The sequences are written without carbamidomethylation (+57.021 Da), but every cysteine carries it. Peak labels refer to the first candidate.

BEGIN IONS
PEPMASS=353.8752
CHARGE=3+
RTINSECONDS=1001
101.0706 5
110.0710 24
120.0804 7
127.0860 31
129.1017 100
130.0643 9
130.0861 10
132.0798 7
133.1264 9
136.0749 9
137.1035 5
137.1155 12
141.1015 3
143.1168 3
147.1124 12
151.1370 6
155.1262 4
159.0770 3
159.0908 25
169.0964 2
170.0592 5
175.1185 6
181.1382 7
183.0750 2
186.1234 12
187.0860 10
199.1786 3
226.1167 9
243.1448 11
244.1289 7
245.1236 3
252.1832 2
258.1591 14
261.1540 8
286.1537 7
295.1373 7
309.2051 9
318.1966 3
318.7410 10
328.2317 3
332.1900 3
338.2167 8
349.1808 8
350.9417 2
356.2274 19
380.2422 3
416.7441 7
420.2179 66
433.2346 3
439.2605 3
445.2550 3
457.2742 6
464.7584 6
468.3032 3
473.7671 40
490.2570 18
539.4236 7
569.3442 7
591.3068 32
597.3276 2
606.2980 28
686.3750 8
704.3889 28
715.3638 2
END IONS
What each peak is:
m/z 147.1124: y1
m/z 261.1540: y2
m/z 332.1900: y3
m/z 433.2346: y4
m/z 490.2570: y5
m/z 591.3068: y6
m/z 704.3889: y7
m/z 416.7441: y8(2+)
m/z 445.2550: y9(2+)
m/z 473.7671: y10(2+)
m/z 356.2274: b4
m/z 129.1017: y1-H2O
m/z 130.0861: y1-NH3
m/z 243.1448: y2-H2O
m/z 244.1289: y2-NH3
m/z 686.3750: y7-H2O
m/z 464.7584: y10-H2O(2+)
m/z 338.2167: b4-H2O
m/z 143.1168: a2
m/z 328.2317: a4
Best hit: LGGKLTGTANK, firm, 99%
Modifications: none
Molecular formula: C45H82N14O15
Theoretical neutral mass: 1058.6084 Da
Precursor mass error: -4.4 ppm
Cleavages seen: 10 of 10
Protein match: Poly [ADP-ribose] polymerase 1 (PARP1, P09874)
Taxon: Homo sapiens
Neutral mass: 1058.604 Da
Stretches of unproven order: none

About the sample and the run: Taxonomy: Homo sapiens. Experimental condition: extract: whole proteome; method: triplex SILAC (light/medium/heavy), basic reversed-phase fractionation, Q Exactive; silac mix: light lenalidomide 1 uM, medium lenalidomide 10 uM, heavy DMSO; fraction: 23. The peptides come from proteins digested with trypsin. MS2 fragmentation method: HCD.